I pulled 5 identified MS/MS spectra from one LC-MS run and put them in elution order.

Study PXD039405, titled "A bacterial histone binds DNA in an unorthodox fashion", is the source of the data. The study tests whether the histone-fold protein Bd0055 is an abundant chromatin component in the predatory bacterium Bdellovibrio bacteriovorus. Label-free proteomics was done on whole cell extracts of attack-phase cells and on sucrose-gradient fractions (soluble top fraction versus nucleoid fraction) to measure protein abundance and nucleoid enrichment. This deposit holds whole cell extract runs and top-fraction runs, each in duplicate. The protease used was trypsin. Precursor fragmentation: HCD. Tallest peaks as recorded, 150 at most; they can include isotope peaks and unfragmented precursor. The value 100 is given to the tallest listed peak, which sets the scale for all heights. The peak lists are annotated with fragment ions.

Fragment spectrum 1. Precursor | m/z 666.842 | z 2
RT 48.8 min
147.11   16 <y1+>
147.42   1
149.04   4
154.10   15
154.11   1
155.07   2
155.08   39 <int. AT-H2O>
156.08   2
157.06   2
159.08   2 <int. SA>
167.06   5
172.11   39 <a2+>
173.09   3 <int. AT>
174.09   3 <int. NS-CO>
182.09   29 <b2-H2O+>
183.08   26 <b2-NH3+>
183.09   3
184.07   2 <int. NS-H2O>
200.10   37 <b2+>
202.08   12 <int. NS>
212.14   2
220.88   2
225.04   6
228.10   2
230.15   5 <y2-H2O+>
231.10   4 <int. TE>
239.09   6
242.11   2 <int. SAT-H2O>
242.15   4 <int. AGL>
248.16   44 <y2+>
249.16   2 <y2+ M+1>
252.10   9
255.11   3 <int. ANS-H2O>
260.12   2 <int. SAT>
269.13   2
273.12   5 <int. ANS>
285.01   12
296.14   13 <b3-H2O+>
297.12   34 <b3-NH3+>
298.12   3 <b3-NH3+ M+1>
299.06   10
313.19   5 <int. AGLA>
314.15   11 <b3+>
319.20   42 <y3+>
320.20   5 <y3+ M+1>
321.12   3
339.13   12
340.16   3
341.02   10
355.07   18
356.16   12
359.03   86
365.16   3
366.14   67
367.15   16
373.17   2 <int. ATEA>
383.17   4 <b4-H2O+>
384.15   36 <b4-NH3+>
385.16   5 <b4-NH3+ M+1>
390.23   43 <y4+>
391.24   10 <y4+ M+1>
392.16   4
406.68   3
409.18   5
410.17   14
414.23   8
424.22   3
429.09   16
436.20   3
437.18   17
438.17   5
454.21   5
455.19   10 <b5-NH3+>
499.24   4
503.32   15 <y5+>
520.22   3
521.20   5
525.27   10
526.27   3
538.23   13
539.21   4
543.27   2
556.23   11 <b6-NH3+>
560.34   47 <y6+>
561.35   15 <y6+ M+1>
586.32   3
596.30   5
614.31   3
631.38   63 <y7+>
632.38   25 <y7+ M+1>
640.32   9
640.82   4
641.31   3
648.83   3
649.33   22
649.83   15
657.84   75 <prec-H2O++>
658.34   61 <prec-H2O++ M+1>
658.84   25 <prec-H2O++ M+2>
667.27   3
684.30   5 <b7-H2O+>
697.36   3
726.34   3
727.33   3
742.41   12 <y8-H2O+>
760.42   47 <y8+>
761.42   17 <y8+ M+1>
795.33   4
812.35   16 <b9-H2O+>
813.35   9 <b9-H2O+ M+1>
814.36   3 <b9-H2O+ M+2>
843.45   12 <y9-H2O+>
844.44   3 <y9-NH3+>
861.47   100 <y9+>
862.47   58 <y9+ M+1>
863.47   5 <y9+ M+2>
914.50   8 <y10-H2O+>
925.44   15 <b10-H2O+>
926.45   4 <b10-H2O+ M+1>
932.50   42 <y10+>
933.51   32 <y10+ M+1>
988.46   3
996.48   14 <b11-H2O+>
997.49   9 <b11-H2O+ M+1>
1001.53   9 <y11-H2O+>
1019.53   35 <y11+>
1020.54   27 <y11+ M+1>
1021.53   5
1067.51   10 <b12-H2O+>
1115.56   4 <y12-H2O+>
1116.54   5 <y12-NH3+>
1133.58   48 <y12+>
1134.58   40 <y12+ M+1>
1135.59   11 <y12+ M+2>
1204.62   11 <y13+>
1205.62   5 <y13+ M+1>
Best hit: QANSATEAGLAATK
Certainty: confident
Could also be: none
Monoisotopic mass: 1331.6681 Da
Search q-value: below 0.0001

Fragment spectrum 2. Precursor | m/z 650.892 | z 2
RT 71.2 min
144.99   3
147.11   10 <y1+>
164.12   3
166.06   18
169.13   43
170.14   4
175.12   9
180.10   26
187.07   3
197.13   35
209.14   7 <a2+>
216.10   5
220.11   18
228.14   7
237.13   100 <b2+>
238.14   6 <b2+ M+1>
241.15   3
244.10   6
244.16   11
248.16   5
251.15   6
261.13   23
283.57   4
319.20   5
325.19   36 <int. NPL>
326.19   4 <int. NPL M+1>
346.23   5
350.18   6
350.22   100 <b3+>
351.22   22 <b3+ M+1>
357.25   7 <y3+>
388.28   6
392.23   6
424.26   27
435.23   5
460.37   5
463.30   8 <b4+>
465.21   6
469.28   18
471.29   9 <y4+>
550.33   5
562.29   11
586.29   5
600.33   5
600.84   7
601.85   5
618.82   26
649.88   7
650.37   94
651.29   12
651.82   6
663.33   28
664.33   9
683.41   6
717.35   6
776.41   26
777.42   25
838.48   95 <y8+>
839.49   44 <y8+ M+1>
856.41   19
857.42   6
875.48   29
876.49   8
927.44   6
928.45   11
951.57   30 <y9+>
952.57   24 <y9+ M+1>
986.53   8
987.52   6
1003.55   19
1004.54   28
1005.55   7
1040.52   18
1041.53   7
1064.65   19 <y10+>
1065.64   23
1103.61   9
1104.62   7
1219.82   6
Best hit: VHIIPAAQNPLK
Certainty: confident
Could also be: none
Monoisotopic mass: 1299.7663 Da
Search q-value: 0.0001

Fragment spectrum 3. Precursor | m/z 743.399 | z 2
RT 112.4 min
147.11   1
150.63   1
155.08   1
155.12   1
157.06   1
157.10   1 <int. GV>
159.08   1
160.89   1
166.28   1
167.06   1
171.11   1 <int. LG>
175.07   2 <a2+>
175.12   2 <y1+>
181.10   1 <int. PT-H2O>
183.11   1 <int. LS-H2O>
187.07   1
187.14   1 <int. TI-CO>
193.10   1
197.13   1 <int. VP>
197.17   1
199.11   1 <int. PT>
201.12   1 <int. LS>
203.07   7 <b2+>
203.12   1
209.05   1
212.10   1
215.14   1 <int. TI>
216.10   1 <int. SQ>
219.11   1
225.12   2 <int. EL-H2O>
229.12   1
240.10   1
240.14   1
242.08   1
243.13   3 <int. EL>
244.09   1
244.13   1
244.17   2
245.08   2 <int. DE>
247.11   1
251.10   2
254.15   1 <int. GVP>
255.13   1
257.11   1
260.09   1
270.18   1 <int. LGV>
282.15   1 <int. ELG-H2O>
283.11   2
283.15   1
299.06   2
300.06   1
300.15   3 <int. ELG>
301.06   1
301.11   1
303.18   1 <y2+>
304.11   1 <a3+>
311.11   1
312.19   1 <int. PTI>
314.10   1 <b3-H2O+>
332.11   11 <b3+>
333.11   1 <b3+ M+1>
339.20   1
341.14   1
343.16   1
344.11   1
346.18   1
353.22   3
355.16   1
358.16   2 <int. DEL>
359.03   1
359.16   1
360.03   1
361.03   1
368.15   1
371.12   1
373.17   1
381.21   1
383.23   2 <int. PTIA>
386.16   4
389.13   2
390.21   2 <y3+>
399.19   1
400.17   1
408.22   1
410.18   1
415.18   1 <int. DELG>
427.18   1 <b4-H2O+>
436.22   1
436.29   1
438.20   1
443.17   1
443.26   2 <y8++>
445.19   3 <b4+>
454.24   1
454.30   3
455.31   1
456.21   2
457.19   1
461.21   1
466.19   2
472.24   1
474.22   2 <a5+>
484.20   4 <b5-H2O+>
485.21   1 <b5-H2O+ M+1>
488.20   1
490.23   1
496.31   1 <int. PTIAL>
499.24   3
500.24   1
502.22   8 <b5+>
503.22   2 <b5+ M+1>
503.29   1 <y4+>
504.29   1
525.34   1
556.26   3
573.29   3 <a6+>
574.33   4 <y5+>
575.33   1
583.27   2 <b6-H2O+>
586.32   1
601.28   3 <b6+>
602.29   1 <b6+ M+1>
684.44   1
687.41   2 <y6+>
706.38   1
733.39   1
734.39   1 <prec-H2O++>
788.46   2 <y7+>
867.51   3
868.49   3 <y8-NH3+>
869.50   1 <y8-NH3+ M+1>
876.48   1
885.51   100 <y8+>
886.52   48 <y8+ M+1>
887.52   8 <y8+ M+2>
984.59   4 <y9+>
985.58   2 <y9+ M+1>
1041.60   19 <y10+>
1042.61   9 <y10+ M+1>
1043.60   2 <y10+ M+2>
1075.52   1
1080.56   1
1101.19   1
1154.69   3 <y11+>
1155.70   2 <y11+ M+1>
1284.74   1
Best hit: SDELGVPTIALSQR
Certainty: confident
Could also be: none
Monoisotopic mass: 1484.7835 Da
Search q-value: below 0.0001

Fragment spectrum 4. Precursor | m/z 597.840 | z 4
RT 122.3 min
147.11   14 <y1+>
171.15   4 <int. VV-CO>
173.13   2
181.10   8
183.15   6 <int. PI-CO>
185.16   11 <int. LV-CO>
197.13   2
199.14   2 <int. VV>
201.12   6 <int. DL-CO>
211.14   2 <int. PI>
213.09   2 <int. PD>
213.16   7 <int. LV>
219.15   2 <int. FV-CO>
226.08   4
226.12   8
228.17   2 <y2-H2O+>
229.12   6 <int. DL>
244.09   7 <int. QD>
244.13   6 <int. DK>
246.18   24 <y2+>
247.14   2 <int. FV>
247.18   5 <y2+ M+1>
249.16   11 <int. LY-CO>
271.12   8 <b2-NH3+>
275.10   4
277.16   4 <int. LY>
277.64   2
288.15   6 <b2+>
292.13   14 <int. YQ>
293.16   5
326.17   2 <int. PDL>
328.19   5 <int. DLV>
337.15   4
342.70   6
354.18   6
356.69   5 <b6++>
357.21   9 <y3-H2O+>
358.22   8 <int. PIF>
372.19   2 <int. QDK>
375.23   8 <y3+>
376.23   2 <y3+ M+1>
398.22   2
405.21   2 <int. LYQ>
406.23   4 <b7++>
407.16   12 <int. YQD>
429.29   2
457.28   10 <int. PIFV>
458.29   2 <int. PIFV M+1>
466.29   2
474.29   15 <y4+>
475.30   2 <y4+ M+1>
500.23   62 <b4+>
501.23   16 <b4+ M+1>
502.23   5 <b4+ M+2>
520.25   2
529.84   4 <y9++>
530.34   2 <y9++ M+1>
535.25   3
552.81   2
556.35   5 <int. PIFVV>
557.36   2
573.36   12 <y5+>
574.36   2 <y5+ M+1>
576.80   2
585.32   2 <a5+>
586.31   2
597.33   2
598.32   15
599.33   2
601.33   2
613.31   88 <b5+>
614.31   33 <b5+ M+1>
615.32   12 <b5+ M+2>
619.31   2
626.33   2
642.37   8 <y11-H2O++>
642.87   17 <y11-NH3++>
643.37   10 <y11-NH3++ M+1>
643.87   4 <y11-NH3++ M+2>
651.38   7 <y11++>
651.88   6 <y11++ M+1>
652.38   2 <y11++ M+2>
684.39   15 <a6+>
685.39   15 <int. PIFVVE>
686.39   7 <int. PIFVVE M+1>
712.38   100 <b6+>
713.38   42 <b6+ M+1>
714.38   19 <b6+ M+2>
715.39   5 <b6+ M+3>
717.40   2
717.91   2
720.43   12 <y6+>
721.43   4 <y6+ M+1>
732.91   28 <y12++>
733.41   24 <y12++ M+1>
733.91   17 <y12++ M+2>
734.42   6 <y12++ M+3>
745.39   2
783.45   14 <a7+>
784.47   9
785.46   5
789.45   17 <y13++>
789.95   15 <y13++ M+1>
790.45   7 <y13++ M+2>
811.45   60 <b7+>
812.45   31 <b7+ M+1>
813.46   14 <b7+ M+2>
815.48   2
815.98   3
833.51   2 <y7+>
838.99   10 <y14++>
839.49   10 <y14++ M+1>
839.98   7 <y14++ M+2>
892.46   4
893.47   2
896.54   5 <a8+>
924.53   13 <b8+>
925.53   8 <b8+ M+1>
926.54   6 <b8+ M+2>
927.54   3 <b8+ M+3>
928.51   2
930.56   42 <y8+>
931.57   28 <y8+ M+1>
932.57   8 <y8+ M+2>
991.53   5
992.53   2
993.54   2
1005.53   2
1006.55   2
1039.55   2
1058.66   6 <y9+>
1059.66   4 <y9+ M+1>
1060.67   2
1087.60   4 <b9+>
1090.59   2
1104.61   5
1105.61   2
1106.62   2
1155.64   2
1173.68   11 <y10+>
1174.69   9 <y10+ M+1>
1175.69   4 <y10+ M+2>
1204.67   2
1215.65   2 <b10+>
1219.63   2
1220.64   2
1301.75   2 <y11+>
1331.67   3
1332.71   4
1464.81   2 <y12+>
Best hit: MRPDLVVLYQDKPIFVVEVK
Certainty: confident
Could also be: none
Monoisotopic mass: 2387.3287 Da
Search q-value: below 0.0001

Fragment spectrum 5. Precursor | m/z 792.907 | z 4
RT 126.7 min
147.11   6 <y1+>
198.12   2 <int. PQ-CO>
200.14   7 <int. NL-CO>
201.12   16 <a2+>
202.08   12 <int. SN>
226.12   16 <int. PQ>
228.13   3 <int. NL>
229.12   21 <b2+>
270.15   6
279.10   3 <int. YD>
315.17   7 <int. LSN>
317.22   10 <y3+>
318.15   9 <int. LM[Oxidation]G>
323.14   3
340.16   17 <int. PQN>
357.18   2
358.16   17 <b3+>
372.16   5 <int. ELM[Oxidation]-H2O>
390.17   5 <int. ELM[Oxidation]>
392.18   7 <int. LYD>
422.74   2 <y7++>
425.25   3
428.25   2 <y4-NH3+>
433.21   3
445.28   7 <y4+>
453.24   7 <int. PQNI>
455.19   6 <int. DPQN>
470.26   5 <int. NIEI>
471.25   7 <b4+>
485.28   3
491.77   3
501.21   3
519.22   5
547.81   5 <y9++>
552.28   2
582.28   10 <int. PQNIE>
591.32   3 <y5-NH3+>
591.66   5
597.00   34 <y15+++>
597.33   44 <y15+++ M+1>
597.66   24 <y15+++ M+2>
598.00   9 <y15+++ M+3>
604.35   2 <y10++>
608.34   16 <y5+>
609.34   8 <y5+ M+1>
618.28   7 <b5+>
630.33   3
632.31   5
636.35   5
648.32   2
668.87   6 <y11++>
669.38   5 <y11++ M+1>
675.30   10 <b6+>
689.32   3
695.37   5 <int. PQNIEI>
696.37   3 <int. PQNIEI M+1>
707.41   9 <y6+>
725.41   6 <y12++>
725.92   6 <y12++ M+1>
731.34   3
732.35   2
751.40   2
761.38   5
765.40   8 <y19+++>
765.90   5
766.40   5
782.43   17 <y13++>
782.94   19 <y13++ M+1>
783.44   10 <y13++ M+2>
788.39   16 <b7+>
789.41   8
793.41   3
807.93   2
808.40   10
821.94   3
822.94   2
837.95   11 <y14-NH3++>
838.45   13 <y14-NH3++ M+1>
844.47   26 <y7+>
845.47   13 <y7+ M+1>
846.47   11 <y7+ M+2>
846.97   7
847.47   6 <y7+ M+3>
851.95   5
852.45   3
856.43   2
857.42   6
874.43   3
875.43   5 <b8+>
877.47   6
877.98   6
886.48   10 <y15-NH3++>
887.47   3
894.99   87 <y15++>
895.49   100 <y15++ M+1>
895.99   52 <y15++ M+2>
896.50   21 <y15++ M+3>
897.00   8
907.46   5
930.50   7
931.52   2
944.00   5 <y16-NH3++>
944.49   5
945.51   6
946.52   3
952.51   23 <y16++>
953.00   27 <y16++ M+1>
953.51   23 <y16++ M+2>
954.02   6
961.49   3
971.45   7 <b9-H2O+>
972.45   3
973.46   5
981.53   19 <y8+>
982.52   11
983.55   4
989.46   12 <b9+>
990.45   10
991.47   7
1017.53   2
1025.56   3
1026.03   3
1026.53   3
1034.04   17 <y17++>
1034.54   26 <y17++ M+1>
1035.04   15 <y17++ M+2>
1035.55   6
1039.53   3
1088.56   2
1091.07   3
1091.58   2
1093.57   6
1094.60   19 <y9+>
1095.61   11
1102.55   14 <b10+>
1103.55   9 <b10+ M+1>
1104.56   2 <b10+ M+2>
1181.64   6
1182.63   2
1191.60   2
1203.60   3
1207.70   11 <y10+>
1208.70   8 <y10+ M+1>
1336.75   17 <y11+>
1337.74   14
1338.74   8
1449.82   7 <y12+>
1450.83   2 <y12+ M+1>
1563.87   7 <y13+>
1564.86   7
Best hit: VEELM[Oxidation]GLSNLYDPQNIEILHHVYQGLK
Certainty: confident
Could also be: none
Monoisotopic mass: 3167.5961 Da
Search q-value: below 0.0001